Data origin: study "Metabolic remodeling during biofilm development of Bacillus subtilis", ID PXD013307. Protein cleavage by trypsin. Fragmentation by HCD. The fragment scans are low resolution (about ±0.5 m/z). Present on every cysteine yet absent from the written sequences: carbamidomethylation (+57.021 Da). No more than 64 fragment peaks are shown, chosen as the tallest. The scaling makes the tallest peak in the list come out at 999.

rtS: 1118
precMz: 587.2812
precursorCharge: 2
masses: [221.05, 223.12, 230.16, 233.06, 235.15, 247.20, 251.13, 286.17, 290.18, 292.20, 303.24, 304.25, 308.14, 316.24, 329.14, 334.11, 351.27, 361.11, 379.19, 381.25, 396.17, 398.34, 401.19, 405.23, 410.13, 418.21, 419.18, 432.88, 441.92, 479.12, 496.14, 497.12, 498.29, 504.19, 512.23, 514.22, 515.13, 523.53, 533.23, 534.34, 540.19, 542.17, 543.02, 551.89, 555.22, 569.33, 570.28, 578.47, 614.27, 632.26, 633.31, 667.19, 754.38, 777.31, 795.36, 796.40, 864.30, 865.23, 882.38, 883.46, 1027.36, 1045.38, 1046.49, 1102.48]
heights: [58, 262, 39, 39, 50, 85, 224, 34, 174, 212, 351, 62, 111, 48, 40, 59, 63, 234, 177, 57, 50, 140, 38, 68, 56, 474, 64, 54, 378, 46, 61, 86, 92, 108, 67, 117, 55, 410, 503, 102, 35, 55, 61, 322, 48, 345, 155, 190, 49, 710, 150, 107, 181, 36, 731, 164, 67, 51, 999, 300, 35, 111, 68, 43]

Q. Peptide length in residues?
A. Residue count: 10.

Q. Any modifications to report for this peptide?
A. Negative.

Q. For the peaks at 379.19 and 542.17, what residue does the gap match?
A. It works out to 162.98, which fits tyrosine (Y) (residue mass 163.06).

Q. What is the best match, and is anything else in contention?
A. AGYSYVDDRK
Probability: 99%

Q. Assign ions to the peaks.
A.
y2-NH3	286.17
b3	292.20
y2	303.24
a4	351.27
b4-H2O	361.11
b4	379.19
y6++	398.34
y3-NH3	401.19
y3	418.21
y3 13C	419.18
y7++	441.92
y8++	523.53
y4	533.23
y4 13C	534.34
b5	542.17
y9++	551.89
p-H2O++	578.47
y5-H2O	614.27
y5	632.26
y5 13C	633.31
y6-H2O	777.31
y6	795.36
y6 13C	796.40
y7-H2O	864.30
y7	882.38
y7 13C	883.46
y8	1045.38
y8 13C	1046.49
y9	1102.48